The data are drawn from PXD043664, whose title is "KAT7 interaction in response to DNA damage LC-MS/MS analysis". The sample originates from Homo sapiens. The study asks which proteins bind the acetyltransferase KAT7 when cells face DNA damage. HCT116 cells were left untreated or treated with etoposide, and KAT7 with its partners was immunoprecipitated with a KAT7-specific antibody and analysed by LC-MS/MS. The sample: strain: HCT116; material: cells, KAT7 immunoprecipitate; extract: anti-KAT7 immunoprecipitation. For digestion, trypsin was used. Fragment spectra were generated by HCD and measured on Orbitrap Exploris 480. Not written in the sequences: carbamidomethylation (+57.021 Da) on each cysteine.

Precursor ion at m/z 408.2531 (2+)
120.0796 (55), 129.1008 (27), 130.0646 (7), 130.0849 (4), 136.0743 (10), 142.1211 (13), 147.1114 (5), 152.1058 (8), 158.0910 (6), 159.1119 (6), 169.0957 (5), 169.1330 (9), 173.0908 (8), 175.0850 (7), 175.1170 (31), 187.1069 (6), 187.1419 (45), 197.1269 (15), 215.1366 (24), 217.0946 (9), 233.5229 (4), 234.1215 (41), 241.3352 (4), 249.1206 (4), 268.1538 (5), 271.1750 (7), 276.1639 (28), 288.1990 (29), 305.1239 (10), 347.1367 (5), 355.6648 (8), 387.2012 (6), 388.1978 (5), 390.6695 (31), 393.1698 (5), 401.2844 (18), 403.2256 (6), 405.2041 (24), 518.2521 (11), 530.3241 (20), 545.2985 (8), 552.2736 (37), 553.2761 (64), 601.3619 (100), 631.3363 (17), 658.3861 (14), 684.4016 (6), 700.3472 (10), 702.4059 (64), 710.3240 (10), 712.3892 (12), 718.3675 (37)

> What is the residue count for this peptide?
Its length is 7 residues.

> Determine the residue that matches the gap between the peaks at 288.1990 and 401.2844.
A difference of 113.0854 is observed; it matches leucine or isoleucine (L/I), residue mass 113.0841.

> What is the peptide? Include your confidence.
- ITAEILR	probable
- LTAELLR	outside chance
- LTAEILR	outside chance

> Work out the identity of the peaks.
y1-17 = 158.09, y1 = 175.12, a2 = 187.14, b2-18 = 197.13, b2 = 215.14, y2-17 = 271.18, y2 = 288.20, y3 = 401.28, y4 = 530.32, y5 = 601.36, y6-18 = 684.40, y6 = 702.41